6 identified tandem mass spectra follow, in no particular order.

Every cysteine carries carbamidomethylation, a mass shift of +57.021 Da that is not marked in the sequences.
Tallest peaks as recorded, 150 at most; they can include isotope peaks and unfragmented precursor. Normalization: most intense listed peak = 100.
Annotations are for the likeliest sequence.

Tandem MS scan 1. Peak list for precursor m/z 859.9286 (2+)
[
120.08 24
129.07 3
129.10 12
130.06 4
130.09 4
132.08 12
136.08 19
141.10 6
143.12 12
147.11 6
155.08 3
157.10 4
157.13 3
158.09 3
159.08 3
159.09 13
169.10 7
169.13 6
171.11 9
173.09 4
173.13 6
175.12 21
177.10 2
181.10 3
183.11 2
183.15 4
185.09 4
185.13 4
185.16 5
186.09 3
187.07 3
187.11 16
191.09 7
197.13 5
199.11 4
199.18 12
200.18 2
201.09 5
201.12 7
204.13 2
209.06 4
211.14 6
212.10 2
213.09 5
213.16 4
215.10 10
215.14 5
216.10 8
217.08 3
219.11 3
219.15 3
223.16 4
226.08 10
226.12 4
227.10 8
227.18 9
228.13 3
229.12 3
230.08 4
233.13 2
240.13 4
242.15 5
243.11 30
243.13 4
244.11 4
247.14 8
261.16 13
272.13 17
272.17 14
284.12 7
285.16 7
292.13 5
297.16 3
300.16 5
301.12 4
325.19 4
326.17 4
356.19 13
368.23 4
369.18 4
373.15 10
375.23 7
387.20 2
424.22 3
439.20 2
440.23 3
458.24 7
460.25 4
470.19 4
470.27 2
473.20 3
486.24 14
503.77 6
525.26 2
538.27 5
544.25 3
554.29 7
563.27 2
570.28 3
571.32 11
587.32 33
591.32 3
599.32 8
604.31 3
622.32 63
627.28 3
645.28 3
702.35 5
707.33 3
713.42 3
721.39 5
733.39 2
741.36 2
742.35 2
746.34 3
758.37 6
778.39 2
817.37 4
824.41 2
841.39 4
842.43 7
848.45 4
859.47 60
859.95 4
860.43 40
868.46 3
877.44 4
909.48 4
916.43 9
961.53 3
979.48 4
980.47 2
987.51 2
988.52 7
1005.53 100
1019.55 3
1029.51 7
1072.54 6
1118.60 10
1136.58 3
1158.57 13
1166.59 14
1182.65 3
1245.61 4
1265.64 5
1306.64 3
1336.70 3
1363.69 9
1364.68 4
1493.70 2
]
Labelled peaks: 147.11: y1; 204.13: y2; 261.16: y3; 424.22: y4; 525.26: y5; 622.32: y6; 721.39: y7; 868.46: y8; 1072.54: y10; 1306.64: y12; 1363.69: y13; 243.11: b2; 356.19: b3; 129.10: y1-H2O; 130.09: y1-NH3; 187.11: y2-NH3; 604.31: y6-H2O; 226.08: b2-NH3; 980.47: b9-H2O; 292.13: int(GFS); 439.20: int(FSGF); 120.08: imm. F; 136.08: imm. Y
Matches:
1. NQLGFSGFFVPTYGGK (confidence 0.99)

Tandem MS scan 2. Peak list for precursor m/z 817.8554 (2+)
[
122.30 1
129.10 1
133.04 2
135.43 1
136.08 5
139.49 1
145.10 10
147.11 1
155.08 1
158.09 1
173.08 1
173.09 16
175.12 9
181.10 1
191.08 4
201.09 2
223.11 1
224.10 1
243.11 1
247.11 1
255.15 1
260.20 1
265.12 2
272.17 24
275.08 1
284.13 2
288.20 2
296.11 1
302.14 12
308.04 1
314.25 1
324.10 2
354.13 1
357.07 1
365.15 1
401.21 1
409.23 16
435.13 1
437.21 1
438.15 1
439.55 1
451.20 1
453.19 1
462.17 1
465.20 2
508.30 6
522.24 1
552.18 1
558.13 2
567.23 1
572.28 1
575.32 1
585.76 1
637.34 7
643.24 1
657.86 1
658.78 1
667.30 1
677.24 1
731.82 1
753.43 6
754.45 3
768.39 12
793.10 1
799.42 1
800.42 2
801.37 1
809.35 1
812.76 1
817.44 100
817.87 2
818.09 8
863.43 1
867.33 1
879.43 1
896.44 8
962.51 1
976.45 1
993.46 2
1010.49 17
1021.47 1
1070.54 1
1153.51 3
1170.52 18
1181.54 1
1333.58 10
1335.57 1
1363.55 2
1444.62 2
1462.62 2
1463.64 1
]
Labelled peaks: 175.12: y1; 272.17: y2; 409.23: y3; 508.30: y4; 637.34: y5; 768.39: y6; 896.44: y7; 1010.49: y8; 1170.52: y9; 585.76: y9++; 1333.58: y10; 667.30: y10++; 1462.62: y11; 731.82: y11++; 173.09: b2; 302.14: b3; 465.20: b4; 867.33: b7; 1363.55: b11; 158.09: y1-NH3; 255.15: y2-NH3; 993.46: y8-NH3; 658.78: y10-NH3++; 1444.62: y11-H2O; 155.08: b2-H2O; 284.13: b3-H2O; 145.10: a2; 437.21: a4; 201.09: int(AE); 243.11: int(NQ); 275.08: int(CN); 296.11: int(YC-CO); 324.10: int(YC); 438.15: int(YCN); 133.04: imm. C(cam); 136.08: imm. Y; 1463.64: y11 iso1
Matches:
1. TAEYCNQMEVHPR (confidence 0.99)

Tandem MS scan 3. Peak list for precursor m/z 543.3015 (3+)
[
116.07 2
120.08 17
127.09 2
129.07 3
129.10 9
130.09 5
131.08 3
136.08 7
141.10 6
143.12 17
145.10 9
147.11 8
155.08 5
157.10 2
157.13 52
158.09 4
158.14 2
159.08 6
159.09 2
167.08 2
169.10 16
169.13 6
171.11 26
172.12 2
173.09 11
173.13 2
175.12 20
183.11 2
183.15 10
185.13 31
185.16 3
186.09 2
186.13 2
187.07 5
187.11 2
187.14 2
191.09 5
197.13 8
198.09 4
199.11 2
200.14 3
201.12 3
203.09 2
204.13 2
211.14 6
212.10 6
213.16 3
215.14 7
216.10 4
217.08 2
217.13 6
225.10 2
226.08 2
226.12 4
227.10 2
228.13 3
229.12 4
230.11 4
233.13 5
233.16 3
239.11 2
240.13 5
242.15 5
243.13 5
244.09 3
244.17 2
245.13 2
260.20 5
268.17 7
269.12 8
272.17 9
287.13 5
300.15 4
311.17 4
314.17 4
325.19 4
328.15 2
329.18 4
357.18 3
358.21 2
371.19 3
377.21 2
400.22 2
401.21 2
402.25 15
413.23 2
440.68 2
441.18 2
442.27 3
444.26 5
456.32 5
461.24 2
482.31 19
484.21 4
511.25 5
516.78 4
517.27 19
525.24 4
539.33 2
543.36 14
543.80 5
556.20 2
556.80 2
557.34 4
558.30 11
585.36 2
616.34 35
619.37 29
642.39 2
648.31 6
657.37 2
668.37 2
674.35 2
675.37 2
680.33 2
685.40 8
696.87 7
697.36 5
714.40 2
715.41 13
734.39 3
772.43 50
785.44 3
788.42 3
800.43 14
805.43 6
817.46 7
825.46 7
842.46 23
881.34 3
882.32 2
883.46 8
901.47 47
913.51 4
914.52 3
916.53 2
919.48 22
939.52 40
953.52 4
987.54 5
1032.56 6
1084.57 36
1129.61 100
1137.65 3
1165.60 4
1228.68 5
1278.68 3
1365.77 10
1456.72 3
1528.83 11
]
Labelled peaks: 175.12: y1; 272.17: y2; 482.31: y4; 619.37: y5; 734.39: y6; 805.43: y7; 919.48: y8; 1032.56: y9; 516.78: y9++; 1129.61: y10; 1228.68: y11; 171.11: b2; 242.15: b3; 329.18: b4; 400.22: b5; 158.09: y1-NH3; 556.80: y10-NH3++; 311.17: b4-H2O; 143.12: a2; 198.09: int(GAS-H2O); 212.10: int(ASA-H2O); 216.10: int(GAS); 230.11: int(ASA); 268.17: int(AVP); 287.13: int(GASA); 325.19: int(PLN); 511.25: int(PLNAD); 648.31: int(PLNADH); 172.12: b2 iso1
Matches:
1. LGASAVPLNADHPLPR (confidence 0.99)

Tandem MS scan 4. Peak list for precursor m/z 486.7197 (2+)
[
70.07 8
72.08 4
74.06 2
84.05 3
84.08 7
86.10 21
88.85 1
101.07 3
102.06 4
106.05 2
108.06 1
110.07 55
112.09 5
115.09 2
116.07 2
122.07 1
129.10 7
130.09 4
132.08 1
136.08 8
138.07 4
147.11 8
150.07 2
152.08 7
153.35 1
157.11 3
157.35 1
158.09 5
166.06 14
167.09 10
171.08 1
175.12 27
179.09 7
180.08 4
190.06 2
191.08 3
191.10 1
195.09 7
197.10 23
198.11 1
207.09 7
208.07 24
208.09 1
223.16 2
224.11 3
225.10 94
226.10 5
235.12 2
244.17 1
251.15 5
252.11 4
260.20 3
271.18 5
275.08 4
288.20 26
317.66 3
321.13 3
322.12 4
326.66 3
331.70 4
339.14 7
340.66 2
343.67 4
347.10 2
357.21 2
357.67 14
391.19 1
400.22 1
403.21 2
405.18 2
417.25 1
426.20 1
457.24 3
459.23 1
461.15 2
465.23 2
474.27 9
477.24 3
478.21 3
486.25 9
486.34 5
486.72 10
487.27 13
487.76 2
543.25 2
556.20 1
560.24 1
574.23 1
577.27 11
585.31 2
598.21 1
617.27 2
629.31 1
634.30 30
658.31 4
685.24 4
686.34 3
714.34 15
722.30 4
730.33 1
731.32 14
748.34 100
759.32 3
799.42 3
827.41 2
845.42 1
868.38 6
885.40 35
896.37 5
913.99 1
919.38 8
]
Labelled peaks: 175.12: y1; 288.20: y2; 417.25: y3; 474.27: y4; 634.30: y5; 317.66: y5++; 748.34: y6; 885.40: y7; 225.10: b2; 339.14: b3; 556.20: b5; 685.24: b6; 157.11: y1-H2O; 158.09: y1-NH3; 271.18: y2-NH3; 400.22: y3-NH3; 457.24: y4-NH3; 617.27: y5-NH3; 730.33: y6-H2O; 731.32: y6-NH3; 868.38: y7-NH3; 207.09: b2-H2O; 321.13: b3-H2O; 322.12: b3-NH3; 197.10: a2; 478.21: parent-NH3++; 224.11: int(HN-CO); 252.11: int(HN); 275.08: int(NC); 347.10: int(CGE); 461.15: int(NCGE); 84.05: imm. E-H2O; 86.10: imm. L/I; 102.06: imm. E; 110.07: imm. H; 112.09: imm. R-NH3; 198.11: a2 iso1; 208.09: b2-H2O iso1; 226.10: b2 iso1
Matches:
1. SHNCGELR (confidence 0.99)

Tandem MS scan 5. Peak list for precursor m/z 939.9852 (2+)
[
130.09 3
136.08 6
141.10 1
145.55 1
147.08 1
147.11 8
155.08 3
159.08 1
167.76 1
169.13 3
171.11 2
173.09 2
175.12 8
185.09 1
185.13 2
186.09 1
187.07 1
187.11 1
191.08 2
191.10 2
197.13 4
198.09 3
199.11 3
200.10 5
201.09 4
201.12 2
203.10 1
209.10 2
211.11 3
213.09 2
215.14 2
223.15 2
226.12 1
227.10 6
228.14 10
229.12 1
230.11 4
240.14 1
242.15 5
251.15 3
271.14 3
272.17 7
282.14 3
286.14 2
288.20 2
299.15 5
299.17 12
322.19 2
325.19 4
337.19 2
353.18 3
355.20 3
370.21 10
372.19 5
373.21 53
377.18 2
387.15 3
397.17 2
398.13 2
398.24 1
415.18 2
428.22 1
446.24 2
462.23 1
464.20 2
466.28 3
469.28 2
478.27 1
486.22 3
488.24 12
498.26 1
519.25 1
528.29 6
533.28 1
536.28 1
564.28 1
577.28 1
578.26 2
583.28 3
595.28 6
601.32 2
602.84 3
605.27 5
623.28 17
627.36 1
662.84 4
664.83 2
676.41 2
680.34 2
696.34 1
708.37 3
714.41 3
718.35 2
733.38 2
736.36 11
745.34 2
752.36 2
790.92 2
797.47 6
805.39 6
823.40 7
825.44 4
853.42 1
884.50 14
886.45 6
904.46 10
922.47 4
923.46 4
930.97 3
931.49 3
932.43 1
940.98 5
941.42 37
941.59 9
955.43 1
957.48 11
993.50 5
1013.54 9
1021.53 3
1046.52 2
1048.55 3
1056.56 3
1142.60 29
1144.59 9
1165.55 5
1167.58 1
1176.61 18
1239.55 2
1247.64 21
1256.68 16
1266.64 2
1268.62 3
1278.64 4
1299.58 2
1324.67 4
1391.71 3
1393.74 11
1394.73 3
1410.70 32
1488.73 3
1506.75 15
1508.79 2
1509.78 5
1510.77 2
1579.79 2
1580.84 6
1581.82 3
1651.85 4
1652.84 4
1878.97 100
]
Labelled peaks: 147.08: y1; 372.19: y4; 528.29: y5; 627.36: y6; 797.47: y8; 884.50: y9; 1013.54: y10; 1176.61: y11; 1247.64: y12; 1410.70: y13; 1509.78: y14; 1580.84: y15; 790.92: y15++; 1651.85: y16; 228.14: b2; 299.17: b3; 370.21: b4; 469.28: b5; 200.10: y2-H2O; 201.09: y2-NH3; 211.11: b2-NH3; 282.14: b3-NH3; 353.18: b4-NH3; 930.97: parent-H2O++; 931.49: parent-NH3++; 1878.97: parent; 226.12: int(PGA); 242.15: int(AAV); 136.08: imm. Y
Matches:
1. VQAAVYAYESGLVRPGAQ (confidence 0.99)
Likely also present: EAVDAHLSVAGDLIDPEK (2+), giving 147.11: y1; 373.21: y3; 415.18: b4; 486.22: b5; 488.24: y4; 601.32: y5; 623.28: b6; 714.41: y6; 736.36: b7; 823.40: b8; 886.45: y8; 1056.56: y10; 1165.55: b12; 1256.68: y12; 1278.64: b13; 1393.74: y13; 1506.75: b15; 1579.79: y15

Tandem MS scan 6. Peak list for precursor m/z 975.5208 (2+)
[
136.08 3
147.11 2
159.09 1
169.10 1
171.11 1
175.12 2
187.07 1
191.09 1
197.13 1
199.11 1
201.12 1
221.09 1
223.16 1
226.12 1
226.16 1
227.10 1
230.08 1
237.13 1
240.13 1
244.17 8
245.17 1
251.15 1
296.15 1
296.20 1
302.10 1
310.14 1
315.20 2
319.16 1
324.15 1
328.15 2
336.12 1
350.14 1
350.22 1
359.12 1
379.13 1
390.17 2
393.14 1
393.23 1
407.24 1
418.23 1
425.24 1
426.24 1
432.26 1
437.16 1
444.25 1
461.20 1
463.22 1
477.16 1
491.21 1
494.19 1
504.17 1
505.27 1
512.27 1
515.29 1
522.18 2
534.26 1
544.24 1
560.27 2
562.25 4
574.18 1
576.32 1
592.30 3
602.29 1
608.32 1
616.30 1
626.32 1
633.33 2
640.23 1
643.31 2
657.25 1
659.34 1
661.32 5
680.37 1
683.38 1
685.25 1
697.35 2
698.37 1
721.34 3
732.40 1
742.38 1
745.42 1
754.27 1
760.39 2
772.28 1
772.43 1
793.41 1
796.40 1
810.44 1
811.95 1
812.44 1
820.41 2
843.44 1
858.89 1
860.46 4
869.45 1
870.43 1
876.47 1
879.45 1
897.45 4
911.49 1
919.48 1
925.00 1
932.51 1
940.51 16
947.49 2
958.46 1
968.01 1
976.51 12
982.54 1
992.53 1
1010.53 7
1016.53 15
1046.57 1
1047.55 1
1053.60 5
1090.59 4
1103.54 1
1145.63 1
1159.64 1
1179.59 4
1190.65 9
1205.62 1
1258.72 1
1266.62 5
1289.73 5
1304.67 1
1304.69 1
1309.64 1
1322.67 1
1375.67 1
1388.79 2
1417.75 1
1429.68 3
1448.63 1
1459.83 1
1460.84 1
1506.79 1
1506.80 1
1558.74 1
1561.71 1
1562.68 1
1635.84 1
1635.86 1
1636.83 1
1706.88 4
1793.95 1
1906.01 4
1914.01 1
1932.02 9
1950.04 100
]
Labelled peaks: 147.11: y1; 244.17: y2; 315.20: y3; 444.25: y4; 515.29: y5; 772.43: y8; 940.51: y10; 1053.60: y11; 1190.65: y12; 1289.73: y13; 1388.79: y14; 1459.83: y15; 811.95: y16++; 876.47: y17++; 925.00: y18++; 199.11: b2; 328.15: b3; 491.21: b4; 562.25: b5; 661.32: b6; 760.39: b7; 897.45: b8; 1010.53: b9; 1322.67: b13; 1506.80: b15; 1635.86: b16; 1706.88: b17; 226.16: y2-H2O; 426.24: y4-H2O; 310.14: b3-H2O; 544.24: b5-H2O; 643.31: b6-H2O; 742.38: b7-H2O; 992.53: b9-H2O; 1304.67: b13-H2O; 1417.75: b14-H2O; 171.11: a2; 463.22: a4; 534.26: a5; 633.33: a6; 869.45: a8; 982.54: a9; 1950.04: parent; 226.12: int(PAG); 350.22: int(VHL); 390.17: int(PEY); 407.24: int(AVVH); 461.20: int(PEYA); 560.27: int(PEYAV); 659.34: int(PEYAVV); 136.08: imm. Y; 245.17: y2 iso1
Matches:
1. TPEYAVVHLPAGSIAEAPK (confidence 0.99)

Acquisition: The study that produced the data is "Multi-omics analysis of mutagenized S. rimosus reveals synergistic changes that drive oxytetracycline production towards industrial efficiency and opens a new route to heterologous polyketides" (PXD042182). Source species: Streptomyces rimosus subsp. rimosus. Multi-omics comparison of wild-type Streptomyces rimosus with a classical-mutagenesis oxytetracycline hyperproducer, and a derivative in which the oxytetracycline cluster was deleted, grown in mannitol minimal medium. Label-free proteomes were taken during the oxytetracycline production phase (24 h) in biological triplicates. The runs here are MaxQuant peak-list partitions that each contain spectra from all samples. Proteins were digested with trypsin. The instrument used was Q Exactive HF. Fragment m/z values are singly charged equivalents where a charge could be assigned, and as recorded otherwise.